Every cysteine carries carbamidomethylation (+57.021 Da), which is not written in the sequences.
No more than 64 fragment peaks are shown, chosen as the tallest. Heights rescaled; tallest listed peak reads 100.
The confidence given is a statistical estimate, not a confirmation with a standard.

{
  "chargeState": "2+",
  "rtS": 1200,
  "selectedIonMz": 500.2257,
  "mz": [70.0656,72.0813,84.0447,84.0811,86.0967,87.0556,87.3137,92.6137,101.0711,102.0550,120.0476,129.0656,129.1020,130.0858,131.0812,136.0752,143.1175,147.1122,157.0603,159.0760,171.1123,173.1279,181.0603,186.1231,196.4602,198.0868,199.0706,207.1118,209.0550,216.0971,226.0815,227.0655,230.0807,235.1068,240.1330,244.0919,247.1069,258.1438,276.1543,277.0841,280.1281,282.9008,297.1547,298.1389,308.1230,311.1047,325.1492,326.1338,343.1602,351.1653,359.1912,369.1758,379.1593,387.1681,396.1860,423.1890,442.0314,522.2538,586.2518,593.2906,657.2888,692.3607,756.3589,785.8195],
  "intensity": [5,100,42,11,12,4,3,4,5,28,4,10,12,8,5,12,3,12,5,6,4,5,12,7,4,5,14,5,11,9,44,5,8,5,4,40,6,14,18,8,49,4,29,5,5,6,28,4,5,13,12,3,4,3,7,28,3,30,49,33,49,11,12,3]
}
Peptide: ENVAYM[Oxidation]EK
Estimated confidence: high, 99%
Alternatives: none in contention
Modified residues: oxidation on M6 | Formula: C42H66N10O16S | Calculated mass: 998.4379 Da | Error: -1.0 ppm | Intensity explained: 72% | From protein: Calcium binding protein 39, like 1 (cab39l1, A0A671X367) | Protein positions: 20-27 | Precursor neutral mass: 998.437 Da
Assignments: 72.0813 = V immonium | 84.0447 = E-H2O immonium | 84.0811 = K-NH3 immonium | 87.0556 = N immonium | 102.0550 = a1 | 129.1020 = y1-H2O | 130.0858 = y1-NH3 | 136.0752 = Y immonium | 143.1175 = internal-VA-CO | 147.1122 = y1 | 171.1123 = internal-VA | 207.1118 = internal-AY-CO | 216.0971 = a2 | 226.0815 = b2-H2O | 227.0655 = b2-NH3 | 235.1068 = internal-AY | 244.0919 = b2 | 258.1438 = y2-H2O | 276.1543 = y2 | 277.0841 = internal-M[Oxidation]E | 311.1047 = internal-YM[Oxidation] | 325.1492 = b3-H2O | 326.1338 = b3-NH3 | 343.1602 = b3 | 359.1912 = y3-CH4SO | 396.1860 = b4-H2O | 423.1890 = y3 | 522.2538 = y4-CH4SO | 586.2518 = y4 | 593.2906 = y5-CH4SO | 657.2888 = y5 | 692.3607 = y6-CH4SO | 756.3589 = y6

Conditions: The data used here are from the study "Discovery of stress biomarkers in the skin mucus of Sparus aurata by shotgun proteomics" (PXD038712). The sample under study is from Sparus aurata. Recorded for this sample: material: skin mucus; treatment: hypoxia. The protease here was trypsin. MS/MS acquired on Q Exactive.